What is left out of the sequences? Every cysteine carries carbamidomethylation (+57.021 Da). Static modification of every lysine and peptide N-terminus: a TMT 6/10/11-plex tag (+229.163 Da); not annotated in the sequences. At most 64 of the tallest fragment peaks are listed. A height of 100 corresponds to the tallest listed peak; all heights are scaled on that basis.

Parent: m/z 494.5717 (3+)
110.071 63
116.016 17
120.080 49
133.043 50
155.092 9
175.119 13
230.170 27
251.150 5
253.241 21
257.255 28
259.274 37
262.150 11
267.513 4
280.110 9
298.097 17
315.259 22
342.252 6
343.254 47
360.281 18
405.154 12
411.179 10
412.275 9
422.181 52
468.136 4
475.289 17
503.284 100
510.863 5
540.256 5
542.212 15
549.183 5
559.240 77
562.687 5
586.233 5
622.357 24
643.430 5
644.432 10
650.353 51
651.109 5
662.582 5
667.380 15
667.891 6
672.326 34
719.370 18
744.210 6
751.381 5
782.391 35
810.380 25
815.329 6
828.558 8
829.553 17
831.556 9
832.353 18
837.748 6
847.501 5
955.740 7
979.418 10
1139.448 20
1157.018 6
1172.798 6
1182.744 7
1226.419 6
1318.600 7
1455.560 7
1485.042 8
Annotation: [(110.071, "immonium H"), (120.080, "immonium F"), (133.043, "immonium C(cam)"), (175.119, "y(1)"), (230.170, "intact tag"), (251.150, "internal LH"), (262.150, "y(2)"), (298.097, "internal HC"), (315.259, "a(1)"), (343.254, "b(1)"), (405.154, "y(3)-NH3"), (411.179, "internal CLH"), (422.181, "y(3)"), (468.136, "internal CFC"), (475.289, "a(2)"), (503.284, "b(2)"), (542.212, "y(4)-NH3"), (559.240, "y(4)"), (622.357, "a(3)"), (650.353, "b(3)"), (672.326, "y(5)"), (782.391, "a(4)"), (810.380, "b(4)"), (815.329, "y(6)-NH3"), (832.353, "y(6)"), (979.418, "y(7)"), (1139.448, "y(8)")]
Interpretation: LCFCLHCSR, very strong, 99%
PTMs: only the fixed ones | Molecular formula: C59[13C]4H101N18[15N]O16S3 | Calculated mass: 1480.6940 Da | Precursor error: -0.5 ppm | Cleavages seen: 8 of 8 | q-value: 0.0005 | Neutral mass: 1480.693 Da

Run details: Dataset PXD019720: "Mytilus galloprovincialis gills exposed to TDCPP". Organism of origin: Mytilus galloprovincialis. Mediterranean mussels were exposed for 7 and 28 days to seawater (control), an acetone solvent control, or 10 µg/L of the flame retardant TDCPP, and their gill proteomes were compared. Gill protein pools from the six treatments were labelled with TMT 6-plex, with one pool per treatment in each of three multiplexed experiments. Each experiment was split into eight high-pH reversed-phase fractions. Experimental condition: run type: fraction series; material: gills; mixed conditions: control, solvent control (acetone) and TDCPP 10 µg/L at 7 and 28 days; extract: high pH reversed-phase peptide fraction; fraction: fraction 8. The proteins had been digested by trypsin. Which instrument? LTQ Orbitrap Elite.